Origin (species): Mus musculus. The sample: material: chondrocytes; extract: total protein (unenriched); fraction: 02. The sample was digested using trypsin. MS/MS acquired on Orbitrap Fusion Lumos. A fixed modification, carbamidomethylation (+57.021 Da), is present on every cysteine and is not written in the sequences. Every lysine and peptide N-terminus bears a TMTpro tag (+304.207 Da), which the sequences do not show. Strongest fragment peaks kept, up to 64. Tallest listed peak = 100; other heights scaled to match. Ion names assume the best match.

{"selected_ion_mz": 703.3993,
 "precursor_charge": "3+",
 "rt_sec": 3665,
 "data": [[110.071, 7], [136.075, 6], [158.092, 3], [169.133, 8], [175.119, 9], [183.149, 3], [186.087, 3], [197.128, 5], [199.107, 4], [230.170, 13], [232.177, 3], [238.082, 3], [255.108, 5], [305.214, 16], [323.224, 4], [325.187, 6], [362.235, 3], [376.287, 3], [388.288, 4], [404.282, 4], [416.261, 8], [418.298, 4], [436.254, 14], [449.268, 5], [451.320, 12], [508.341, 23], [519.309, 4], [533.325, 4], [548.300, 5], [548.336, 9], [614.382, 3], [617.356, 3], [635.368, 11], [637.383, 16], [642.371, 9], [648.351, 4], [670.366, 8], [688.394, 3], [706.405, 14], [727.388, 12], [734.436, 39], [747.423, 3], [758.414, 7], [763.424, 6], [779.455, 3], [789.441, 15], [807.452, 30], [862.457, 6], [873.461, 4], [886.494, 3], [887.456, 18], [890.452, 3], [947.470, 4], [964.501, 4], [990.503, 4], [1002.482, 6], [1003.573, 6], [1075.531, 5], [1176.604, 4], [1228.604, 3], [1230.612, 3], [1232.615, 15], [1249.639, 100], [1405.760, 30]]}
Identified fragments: 305.21 = cleaved tag | 325.19 = internal-PVQ | 362.24 = b1 | 449.27 = b2 | 451.32 = y1 | 508.34 = y2 | 548.34 = b3 | 617.36 = b4-H2O | 635.37 = b4 | 637.38 = y3 | 642.37 = y10-H2O++ | 688.39 = b5-H2O | 706.41 = b5 | 734.44 = y4 | 779.46 = a6 | 789.44 = b6-H2O | 807.45 = b6 | 886.49 = b7-H2O | 1003.57 = b8
Possible sequences:
1. GSVSATPVQGSVPEGK, 0.99
PTMs: only the fixed ones | Calculated mass: 2107.1770 Da | Precursor mass error: -0.5 ppm | Share of listed intensity explained: 37% | Backbone bonds with an ion: 11 of 15 | Taxon: Mus musculus | Precursor neutral mass: 2107.176 Da